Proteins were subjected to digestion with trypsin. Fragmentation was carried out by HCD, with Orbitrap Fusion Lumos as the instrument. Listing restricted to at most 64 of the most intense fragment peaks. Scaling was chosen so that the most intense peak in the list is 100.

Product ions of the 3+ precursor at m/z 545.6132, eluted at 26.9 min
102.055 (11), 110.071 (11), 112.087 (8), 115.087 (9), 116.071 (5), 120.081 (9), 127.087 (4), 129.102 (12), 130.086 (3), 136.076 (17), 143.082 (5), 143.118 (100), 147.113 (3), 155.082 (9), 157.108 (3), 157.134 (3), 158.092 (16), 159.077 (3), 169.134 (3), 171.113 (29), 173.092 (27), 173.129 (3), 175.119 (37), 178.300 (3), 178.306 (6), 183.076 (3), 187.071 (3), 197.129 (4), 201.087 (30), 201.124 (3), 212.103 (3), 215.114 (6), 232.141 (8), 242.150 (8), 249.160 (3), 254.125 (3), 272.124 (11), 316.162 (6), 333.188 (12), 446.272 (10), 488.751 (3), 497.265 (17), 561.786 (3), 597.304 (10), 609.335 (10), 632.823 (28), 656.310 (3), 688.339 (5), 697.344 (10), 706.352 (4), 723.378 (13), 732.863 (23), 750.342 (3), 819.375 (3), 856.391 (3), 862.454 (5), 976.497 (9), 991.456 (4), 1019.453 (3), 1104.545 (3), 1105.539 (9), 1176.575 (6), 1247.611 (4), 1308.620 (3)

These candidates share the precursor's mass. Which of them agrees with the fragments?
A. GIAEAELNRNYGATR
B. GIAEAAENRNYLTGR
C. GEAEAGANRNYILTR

Which one? B, GIAEAAENRNYLTGR. Matched b and y ion counts: 7 for A, 14 for B and 3 for C.

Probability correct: 0.99
Matched peaks:
* 175.119 = y1 +R
* 232.141 = y2 +G
* 333.188 = y3 +T
* 446.272 = y4 +L
* 609.335 = y5 +Y
* 723.378 = y6 +N
* 497.265 = y8^2 +NR
* 561.786 = y9^2 +E
* 597.304 = y10^2 +A
* 632.823 = y11^2 +A
* 697.344 = y12^2 +E
* 732.863 = y13^2 +A
* 171.113 = b2 +GI
* 242.150 = b3 +A
* 157.108 = y1-18
* 158.092 = y1-17
* 215.114 = y2-17
* 316.162 = y3-17
* 706.352 = y6-17
* 862.454 = y7-17
* 976.497 = y8-17
* 488.751 = y8-17^2
* 1104.545 = y9-18
* 1105.539 = y9-17
* 1176.575 = y10-17
* 1247.611 = y11-17
* 688.339 = y12-18^2
* 143.118 = a2
* 115.087 = AA-28 internal
* 143.082 = AA internal
* 159.077 = TG internal
* 173.092 = AE-28 internal
* 183.076 = AE-18 internal
* 201.087 = AE internal
* 272.124 = AEA internal
* 102.055 = imm. E
* 112.087 = imm. R-17
* 136.076 = imm. Y